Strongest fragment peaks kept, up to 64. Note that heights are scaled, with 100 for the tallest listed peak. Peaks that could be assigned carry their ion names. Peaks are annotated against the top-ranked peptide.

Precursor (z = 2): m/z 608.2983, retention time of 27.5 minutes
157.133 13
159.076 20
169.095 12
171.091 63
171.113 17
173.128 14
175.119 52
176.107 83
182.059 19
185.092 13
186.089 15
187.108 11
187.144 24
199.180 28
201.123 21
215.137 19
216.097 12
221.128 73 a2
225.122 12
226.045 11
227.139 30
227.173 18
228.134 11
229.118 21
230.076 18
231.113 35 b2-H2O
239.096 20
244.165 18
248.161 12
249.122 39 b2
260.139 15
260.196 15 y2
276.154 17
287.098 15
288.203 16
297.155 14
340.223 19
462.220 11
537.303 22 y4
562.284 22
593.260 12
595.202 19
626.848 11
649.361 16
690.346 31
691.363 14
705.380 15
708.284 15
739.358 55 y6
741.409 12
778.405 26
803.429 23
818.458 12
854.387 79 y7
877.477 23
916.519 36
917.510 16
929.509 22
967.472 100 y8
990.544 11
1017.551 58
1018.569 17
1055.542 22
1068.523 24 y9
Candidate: FTLDSDNYIK, firm, 99%
Modified residues: none
Elemental formula: C55H82N12O19
Error: +0.1 ppm
Explained intensity: 28%
Residues the ladder does not order: S5-D6, N7-Y8, I9-K10

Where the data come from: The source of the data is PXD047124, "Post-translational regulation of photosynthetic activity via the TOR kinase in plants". The biological source of the sample is Nicotiana benthamiana. Experimental condition: material: leaf; treatment: biotin labelling; time: 2 h; extract: streptavidin enrichment of biotinylated proteins. For digestion, trypsin was used. These are HCD spectra acquired on Q Exactive.